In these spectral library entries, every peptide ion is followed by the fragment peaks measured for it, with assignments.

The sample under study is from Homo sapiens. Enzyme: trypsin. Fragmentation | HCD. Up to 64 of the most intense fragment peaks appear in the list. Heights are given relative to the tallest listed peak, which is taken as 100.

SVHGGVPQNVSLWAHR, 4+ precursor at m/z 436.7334
110.072	19% <immonium H>
115.088	15%
141.103	7%
159.093	45% <immonium W>
159.114	7% <a(2)>
169.098	7% <b(2)-H2O>
173.130	17% <int. SL-CO>
175.120	30% <y(1)>
186.125	35% <int. NV-CO>
187.088	7%
195.088	7% <int. HG>
199.182	6%
201.125	7% <int. SL>
210.951	6%
214.120	14% <int. NV>
226.120	27% <int. PQ>
252.111	9% <int. HGG>
255.147	46%
276.639	17% <y(4)-NH3 2+>
283.141	6%
285.153	21% <y(4) 2+>
303.674	21%
306.159	11% <b(3)-H2O>
312.179	30% <y(2)>
317.670	15% <b(7) 2+>
323.136	6%
323.184	16%
324.169	15% <b(3)>
326.184	6%
340.164	16% <int. PQN>
341.695	6% <y(5) 2+>
351.179	23% <int. VHGG>
383.217	74% <y(3)>
385.211	21% <y(6) 2+>
394.174	8%
397.542	9%
403.219	14% <y(10) 3+>
420.201	9% <b(5)-H2O>
422.205	6%
434.745	11% <y(7) 2+>
439.221	17%
439.736	6%
491.228	6%
491.771	11% <y(8) 2+>
509.291	40%
517.272	6%
519.270	18% <b(6)-H2O>
526.266	6% <int. PQNVS>
535.265	7%
537.281	99% <b(6)>
546.793	7% <y(9)-H2O 2+>
547.288	11% <y(9)-NH3 2+>
569.298	100% <y(4)>
574.297	30%
586.805	17%
604.320	10% <y(10) 2+>
621.336	5%
634.333	6% <b(7)>
646.342	6%
682.382	25% <y(5)>
743.442	8%
762.393	8% <b(8)>
769.414	68% <y(6)>
868.477	8% <y(7)>
Probability: 0.99

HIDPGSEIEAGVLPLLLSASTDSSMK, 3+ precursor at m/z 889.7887
101.071	3%
103.075	3%
120.081	10%
129.102	9% <y(1)-H2O>
137.117	4%
147.113	3% <y(1)>
155.128	3%
183.150	23% <int. LP-CO>
185.165	19% <int. VL-CO>
186.124	3%
197.128	4%
201.123	4% <int. LS>
211.144	31% <int. LP>
213.160	15% <int. VL>
228.134	4% <int. AGV>
229.118	3% <int. ID>
324.228	31% <int. LPL>
366.177	5% <b(3)>
425.208	12% <b(8) 2+>
437.313	10% <int. LPLL>
452.217	4% <y(4)>
469.191	3%
489.730	15% <b(9) 2+>
515.765	3%
525.248	15% <b(10) 2+>
525.349	3%
553.759	47% <b(11) 2+>
582.278	3%
603.293	46% <b(12) 2+>
659.837	19% <b(13) 2+>
668.292	9% <y(6)>
672.356	3%
675.353	32% <y(13) 2+>
708.363	12% <b(14) 2+>
731.894	5% <y(14) 2+>
736.327	13% <b(7)>
755.323	23% <y(7)>
764.902	12% <b(15) 2+>
821.443	4% <b(16) 2+>
826.362	39% <y(8)>
849.407	15% <b(8)>
872.414	3%
881.442	3%
881.930	4%
913.392	51% <y(9)>
953.478	3%
978.452	9% <b(9)>
988.870	4%
989.559	3%
1026.479	40% <y(10)>
1049.488	10% <b(10)>
1078.527	3%
1078.900	3%
1106.512	40% <b(11)>
1115.595	5%
1116.599	12%
1139.557	16% <y(11)>
1205.579	53% <b(12)>
1253.642	5%
1318.665	67% <b(13)>
1331.693	3% <y(13)-H2O>
1349.699	100% <y(13)>
1462.769	4% <y(14)>
1464.793	4%
Probability: 0.99

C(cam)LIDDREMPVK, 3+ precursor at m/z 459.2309
102.002	5%
102.056	5% <immonium E>
104.054	8% <immonium M>
110.072	5%
112.077	8%
116.017	6%
120.081	9%
129.103	45% <y(1)-H2O>
130.087	45% <y(1)-NH3>
133.044	27% <a(1)>
136.076	38%
141.103	6%
143.119	7%
144.012	5%
147.113	59% <y(1)>
155.119	13%
157.134	12%
161.039	10%
169.134	9% <int. PV-CO>
173.129	13%
175.120	11%
183.113	10%
185.129	10%
187.145	18%
189.088	16%
197.130	8% <int. PV>
199.181	10%
200.140	9%
201.106	7% <int. MP-CO>
201.124	8%
204.135	11%
215.140	9%
217.083	10%
229.101	26% <int. MP>
246.128	100% <a(2)>
251.104	6%
260.198	5%
274.123	19% <b(2)>
343.235	11% <y(3)>
366.672	5%
380.214	9% <y(6) 2+>
391.195	6%
437.728	45% <y(7) 2+>
451.708	8% <b(7) 2+>
495.242	23% <y(8) 2+>
508.222	5% <b(8)-H2O 2+>
532.220	11% <int. DREM>
536.824	5%
551.784	47% <y(9) 2+>
597.287	9%
605.817	6%
608.327	12% <y(10) 2+>
617.365	9%
632.807	11%
647.246	10%
700.348	7%
702.443	12%
704.421	9%
728.340	8%
760.331	18%
928.457	9%
956.452	10%
989.475	5% <y(8)>
1033.457	7% <b(8)>
Probability: 0.99

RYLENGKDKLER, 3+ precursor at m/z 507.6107
102.055	3% <immonium E>
110.071	2%
120.081	4%
129.102	31%
136.074	2% <immonium Y>
175.119	13% <y(1)>
186.124	4% <int. GK>
272.170	4%
273.175	4% <y(4) 2+>
283.141	3%
304.163	4% <y(2)>
320.171	3% <b(2)>
330.687	5% <y(5) 2+>
359.681	3%
361.626	2%
376.629	6%
394.173	2%
394.736	4% <y(6) 2+>
413.715	2%
417.246	15% <y(3)>
422.720	5% <b(7)-NH3 2+>
423.248	7% <y(7) 2+>
433.255	8% <b(3)>
444.441	2%
444.565	9%
445.624	5%
445.721	100%
463.244	2%
471.755	3% <y(8)-NH3 2+>
479.743	5% <b(8)-H2O 2+>
480.271	10% <y(8) 2+>
483.672	3%
487.600	2%
487.930	4%
488.746	11% <b(8) 2+>
492.674	5%
495.931	6%
498.675	4%
501.608	23% <precursor-H2O 3+>
501.938	56% <precursor-NH3 3+>
534.309	2%
545.341	17% <y(4)>
552.795	5% <b(9) 2+>
562.299	18% <b(4)>
579.321	3%
600.827	2% <b(10)-NH3 2+>
609.337	4% <b(10) 2+>
647.845	3%
648.350	4% <a(5)>
660.368	43% <y(5)>
665.344	2% <b(11)-NH3 2+>
673.857	7% <b(11) 2+>
676.343	11% <b(5)>
682.861	5% <y(11) 2+>
705.369	5% <a(6)>
715.351	3% <b(6)-H2O>
716.341	3% <b(6)-NH3>
731.388	3%
733.363	16% <b(6)>
750.390	5%
788.461	3% <y(6)>
845.484	3% <y(7)>
861.453	4% <b(7)>
976.470	3%
Probability: 0.99

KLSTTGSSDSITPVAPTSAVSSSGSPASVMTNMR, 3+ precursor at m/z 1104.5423
169.134	11% <int. PV-CO>
175.119	10% <y(1)>
197.129	14% <int. PV>
268.129	10%
268.166	30% <int. PVA>
306.160	11% <y(2)>
339.167	22%
357.177	13% <int. APTS>
420.201	10% <y(3)>
433.256	11%
456.246	22% <int. PTSAV>
488.198	12%
503.745	16% <y(9) 2+>
521.251	15% <y(4)>
532.323	10%
543.278	9% <int. PTSAVS>
652.291	35% <y(5)>
687.856	9% <b(14) 2+>
716.310	12%
723.376	20% <b(15) 2+>
751.360	13% <y(6)>
838.393	20% <y(7)>
845.349	8%
861.396	8%
877.422	8% <b(9)>
892.457	23% <b(19)-H2O 2+>
901.462	15% <b(19) 2+>
901.964	20% <b(19) 2+ 13C>
926.434	12%
933.937	40% <y(19) 2+>
951.000	15% <b(20) 2+>
969.457	14% <y(20) 2+>
974.395	29%
994.513	10% <b(21) 2+>
1001.042	9%
1006.481	99% <y(9)>
1059.511	8%
1063.529	10%
1067.519	33% <y(22) 2+>
1073.038	9% <b(23)-NH3 2+>
1077.543	37% <b(11)>
1087.479	20%
1091.569	8%
1093.513	30% <y(10)>
1096.013	16%
1097.051	8%
1118.043	14% <y(23) 2+>
1122.559	85%
1150.534	65% <y(11)>
1153.558	9%
1160.576	13% <b(12)-H2O>
1178.590	100% <b(12)>
1235.646	12%
1237.564	35% <y(12)>
1324.602	32% <y(13)>
1374.711	39% <b(14)>
1411.631	66% <y(14)>
1445.750	94% <b(15)>
1493.711	9%
1510.695	18% <y(15)>
1581.727	9% <y(16)>
1608.756	13%
1866.868	20% <y(19)>
1900.962	8%
Probability: 0.99

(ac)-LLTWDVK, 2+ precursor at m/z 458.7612
113.060	4%
122.081	15%
123.081	4%
128.107	50% <a(1)>
129.102	13% <y(1)-H2O>
130.065	3%
130.086	4% <y(1)-NH3>
142.122	4%
145.032	4%
147.113	17% <y(1)>
149.045	5%
156.102	17% <b(1)>
159.092	4% <immonium W>
167.056	25%
169.085	3%
177.091	4%
187.144	14% <int. LT-CO>
215.139	15% <int. LT>
219.064	4%
221.084	5%
225.044	33%
227.022	4%
228.169	3% <y(2)-H2O>
231.018	3%
239.095	30%
246.181	65% <y(2)>
247.095	5%
260.140	4%
269.186	15% <b(2)>
287.127	11%
288.204	3%
289.106	3%
295.104	5%
299.061	31%
299.126	4%
302.114	14% <int. WD>
313.112	4%
321.148	3%
329.138	12%
346.133	3%
347.148	20%
348.119	19%
348.190	3%
361.208	20% <y(3)>
369.123	3%
372.209	3% <y(6)-H2O 2+>
373.162	4%
381.168	3%
399.137	3%
399.181	10%
403.160	35% <int. TWD>
441.190	4%
474.233	5%
498.233	5%
502.230	5% <int. TWDV>
516.245	13% <int. LTWD>
547.289	51% <y(4)>
578.376	3%
648.335	100% <y(5)>
655.645	3%
658.319	16%
704.022	3%
743.409	15% <y(6)-H2O>
761.421	48% <y(6)>
Probability: 0.99